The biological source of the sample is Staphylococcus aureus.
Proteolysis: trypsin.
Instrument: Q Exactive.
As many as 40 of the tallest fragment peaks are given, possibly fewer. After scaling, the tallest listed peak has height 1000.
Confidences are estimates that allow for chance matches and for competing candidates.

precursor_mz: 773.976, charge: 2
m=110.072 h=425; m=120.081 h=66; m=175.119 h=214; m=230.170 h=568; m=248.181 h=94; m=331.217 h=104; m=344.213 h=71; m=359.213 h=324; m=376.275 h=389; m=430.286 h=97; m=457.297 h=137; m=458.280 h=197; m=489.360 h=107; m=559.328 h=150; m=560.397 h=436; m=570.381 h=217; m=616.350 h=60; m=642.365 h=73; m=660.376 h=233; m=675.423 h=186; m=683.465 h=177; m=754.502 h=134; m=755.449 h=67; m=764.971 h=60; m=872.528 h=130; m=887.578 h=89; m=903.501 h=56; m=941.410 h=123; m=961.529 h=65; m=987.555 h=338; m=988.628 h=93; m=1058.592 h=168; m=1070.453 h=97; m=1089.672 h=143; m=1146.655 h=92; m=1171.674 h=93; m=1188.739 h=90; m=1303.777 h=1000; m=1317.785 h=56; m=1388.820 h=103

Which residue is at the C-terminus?
Lysine, i.e. K.

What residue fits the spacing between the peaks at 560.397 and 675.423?
Peak-to-peak difference 115.026; matches aspartate (D), residue mass 115.027.

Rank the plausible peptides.
[+229.1629]-EVTTIVDAIK[+229.1629]
Estimated confidence: 0.99

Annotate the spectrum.
376.28: y1 | 489.36: y2 | 560.40: y3 | 675.42: y4 | 887.58: y6 | 988.63: y7 | 1089.67: y8 | 1188.74: y9 | 359.21: b1 | 458.28: b2 | 559.33: b3 | 660.38: b4 | 872.53: b6 | 987.56: b7 | 1058.59: b8 | 1171.67: b9 | 642.37: b4-H2O | 755.45: b5-H2O | 331.22: a1 | 430.29: a2 | 764.97: parent-H2O²⁺ | 230.17: tag ion

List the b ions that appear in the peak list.
b1, b2, b3, b4, b6, b7, b8 and b9.